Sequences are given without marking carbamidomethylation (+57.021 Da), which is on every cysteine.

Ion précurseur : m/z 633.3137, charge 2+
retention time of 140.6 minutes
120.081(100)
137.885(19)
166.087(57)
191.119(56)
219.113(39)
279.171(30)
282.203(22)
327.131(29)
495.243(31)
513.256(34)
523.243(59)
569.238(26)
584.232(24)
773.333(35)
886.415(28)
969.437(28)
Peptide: AFGGNPDNITLF, probability 0.45; else AFGGNPDNITIF, probability 0.45
Observed mass: 1264.613 Da
Peaks accounted for for the first candidate:
m/z 120.081: imm. F
m/z 166.087: y1+
m/z 191.119: a2+
m/z 219.113: b2+
m/z 279.171: y2+
m/z 327.131: internal-NPD
m/z 969.437: b10-H2O+
m/z 886.415: b9+

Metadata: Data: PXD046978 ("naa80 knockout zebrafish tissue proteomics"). This sample is of Danio rerio origin. Tissue lysis in NP-40 buffer, reduction/alkylation, protein aggregation capture on magnetic beads, trypsin/LysC digestion, C18 desalting; nanoLC 50 cm C18, 195 min gradient, Orbitrap Exploris 480 DDA Top15 HCD. The sample: material: gut; genotype: wild type. The protease used was trypsin. Acquired on Orbitrap Exploris 480 with HCD.